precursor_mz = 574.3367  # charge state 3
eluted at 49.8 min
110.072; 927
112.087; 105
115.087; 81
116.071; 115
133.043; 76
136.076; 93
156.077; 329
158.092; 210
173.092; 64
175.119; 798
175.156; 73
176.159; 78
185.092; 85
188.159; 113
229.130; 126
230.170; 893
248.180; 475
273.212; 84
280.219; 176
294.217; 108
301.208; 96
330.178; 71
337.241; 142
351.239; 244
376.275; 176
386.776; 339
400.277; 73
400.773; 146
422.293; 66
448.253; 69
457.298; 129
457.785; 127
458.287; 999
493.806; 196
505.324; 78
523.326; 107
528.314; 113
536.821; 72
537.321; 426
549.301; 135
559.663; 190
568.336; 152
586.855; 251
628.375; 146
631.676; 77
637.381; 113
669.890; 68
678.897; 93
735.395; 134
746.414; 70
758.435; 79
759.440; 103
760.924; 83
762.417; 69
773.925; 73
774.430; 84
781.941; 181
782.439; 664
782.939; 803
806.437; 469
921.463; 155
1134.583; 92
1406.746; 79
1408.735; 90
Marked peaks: y1 +R (175.12), y4 +TTA (448.25), y5 +T (549.30), y7 +SV (735.40), y8 +A (806.44), y9 +D (921.46), y11 +NV (1134.58), b1^2 +(tmt)-K(tmt) (294.22), b2^2 +N (351.24), b3^2 +V (400.77), b4^2 +D (458.29), b5^2 +A (493.81), b6^2 +S (537.32), b7^2 +V (586.86), b8^2 +T (637.38), y1-NH3 (158.09), y2-NH3 (229.13), y3-NH3 (330.18), b6-H2O^2 (528.31), b8-H2O^2 (628.38), b9-H2O^2 (678.90), precursor-H2O^3 (568.34), imm(R-NH3) (112.09), cleaved tag (230.17)
Peptide call: (tmt)-K(tmt)NVDASVTTTAR
Estimated probability: 99%
Not ruled out: -
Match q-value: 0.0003 | Protein match: Apolipoprotein B (APOB, E1BNR0) | Organism: Bos taurus | Observed mass: 1719.988 Da | Order taken from the database: T9-A11

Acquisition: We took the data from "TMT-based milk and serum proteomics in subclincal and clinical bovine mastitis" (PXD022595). Taxonomy: Bos taurus. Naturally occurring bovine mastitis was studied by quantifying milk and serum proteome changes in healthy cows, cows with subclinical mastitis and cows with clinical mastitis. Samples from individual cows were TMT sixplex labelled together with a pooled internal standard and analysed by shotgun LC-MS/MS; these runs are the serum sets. Experimental condition: material: serum. Digestion: trypsin. Instrument: Q Exactive.